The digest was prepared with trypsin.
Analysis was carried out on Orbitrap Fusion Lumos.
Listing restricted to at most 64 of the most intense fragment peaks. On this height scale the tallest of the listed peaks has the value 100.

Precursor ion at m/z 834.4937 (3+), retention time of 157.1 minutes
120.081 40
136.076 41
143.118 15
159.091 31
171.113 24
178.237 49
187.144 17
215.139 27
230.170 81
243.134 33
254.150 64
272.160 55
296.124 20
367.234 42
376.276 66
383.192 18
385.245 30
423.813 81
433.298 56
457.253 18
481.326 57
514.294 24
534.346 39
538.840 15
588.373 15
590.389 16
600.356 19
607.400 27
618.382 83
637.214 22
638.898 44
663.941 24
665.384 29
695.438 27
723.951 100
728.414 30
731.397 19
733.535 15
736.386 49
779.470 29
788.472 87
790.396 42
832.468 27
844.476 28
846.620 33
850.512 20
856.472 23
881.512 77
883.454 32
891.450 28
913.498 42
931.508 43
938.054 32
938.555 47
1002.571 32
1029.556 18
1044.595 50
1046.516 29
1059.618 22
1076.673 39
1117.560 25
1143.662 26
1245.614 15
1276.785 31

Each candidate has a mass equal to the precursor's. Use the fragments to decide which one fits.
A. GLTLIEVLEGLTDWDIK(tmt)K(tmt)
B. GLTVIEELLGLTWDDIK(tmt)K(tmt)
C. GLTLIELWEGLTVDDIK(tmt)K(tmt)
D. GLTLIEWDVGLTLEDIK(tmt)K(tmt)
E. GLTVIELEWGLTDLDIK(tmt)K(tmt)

Answer: C (GLTLIELWEGLTVDDIK(tmt)K(tmt)).

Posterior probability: 99%
Matched peaks: 723.95 -> y9^2+, 788.47 -> y10^2+, 423.81 -> y3^2+, 230.17 -> intact tag, 881.51 -> y11^2+, 376.28 -> y1, 254.15 -> b3-18, 481.33 -> y4^2+, 272.16 -> b3, 938.56 -> y12^2+ 13C, 638.90 -> y7^2+, 367.23 -> b4-18, 1076.67 -> y5, 243.13 -> internal IE, 846.62 -> y3, 1002.57 -> y13^2+, 938.05 -> y12^2+, 159.09 -> immonium W, 1276.79 -> y7, 385.25 -> b4, 779.47 -> y10-18^2+, 215.14 -> internal LT, 695.44 -> y8^2+, 171.11 -> b2, 187.14 -> internal LT-28, 143.12 -> a2, 733.54 -> y2, 588.37 -> y6^2+, 538.84 -> y5^2+